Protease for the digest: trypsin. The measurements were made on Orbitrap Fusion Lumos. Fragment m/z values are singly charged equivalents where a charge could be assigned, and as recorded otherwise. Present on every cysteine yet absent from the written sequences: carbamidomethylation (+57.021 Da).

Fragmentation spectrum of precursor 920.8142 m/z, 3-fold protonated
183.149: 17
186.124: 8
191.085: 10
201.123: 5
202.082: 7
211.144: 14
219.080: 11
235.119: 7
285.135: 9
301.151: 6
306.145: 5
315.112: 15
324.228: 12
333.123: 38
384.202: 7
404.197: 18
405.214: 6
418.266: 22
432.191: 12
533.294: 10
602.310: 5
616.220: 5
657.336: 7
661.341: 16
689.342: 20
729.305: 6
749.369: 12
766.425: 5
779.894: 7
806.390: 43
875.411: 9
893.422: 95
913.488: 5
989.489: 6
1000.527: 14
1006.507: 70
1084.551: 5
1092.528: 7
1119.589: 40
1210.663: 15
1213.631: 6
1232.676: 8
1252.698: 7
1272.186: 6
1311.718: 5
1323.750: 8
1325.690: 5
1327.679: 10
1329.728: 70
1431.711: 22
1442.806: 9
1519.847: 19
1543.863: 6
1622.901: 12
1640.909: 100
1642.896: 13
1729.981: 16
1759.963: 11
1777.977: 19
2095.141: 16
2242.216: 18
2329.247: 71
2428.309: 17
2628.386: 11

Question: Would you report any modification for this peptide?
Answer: No, none.

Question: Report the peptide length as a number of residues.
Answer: Peptide length = 26 residues.

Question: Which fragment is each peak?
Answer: y4 418.266, y5 +D 533.294, y7 +SE 749.369, y8 +G 806.390, y9 +S 893.422, y10 +I 1006.507, y11 +I 1119.589, y12 +I 1232.676, y13 +P 1329.728, y14 +L 1442.806, y15 +T 1543.863, y16 +P 1640.909, y17 +H 1777.977, y20 +AVF 2095.141, y21 +F 2242.216, y22 +S 2329.247, y23 +V 2428.309, b2 +MS 219.080, b3 +N 333.123, b4 +V 432.191, b13 1431.711, y4-NH3++ 201.123, y9-H2O 875.411, y10-NH3 989.489, y13-H2O 1311.718, y16-H2O 1622.901, y17-H2O 1759.963, b3-H2O 315.112, a2 191.085, a4 404.197, int. LP-CO 183.149, int. SN 202.082, int. LP 211.144, int. HP 235.119, int. FH 285.135, int. SNV 301.151, int. SFA 306.145, int. LPI 324.228, int. VFH 384.202, int. VSFA 405.214

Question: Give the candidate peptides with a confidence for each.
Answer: {"MSNVSFAVFHPTLPIIISGSEDGTLK": "firm, 99%"}

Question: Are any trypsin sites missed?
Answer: None were missed.

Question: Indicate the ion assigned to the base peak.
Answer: m/z 1640.909 is labelled y16, which refers to the last 16 residues (PTLPIIISGSEDGTLK), charge 1+.

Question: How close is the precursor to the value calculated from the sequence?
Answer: Error +0.1 ppm vs. calculated m/z 920.8141.

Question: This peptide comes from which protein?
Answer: Coatomer subunit beta' (SEC27, P41811), residues 228 to 253.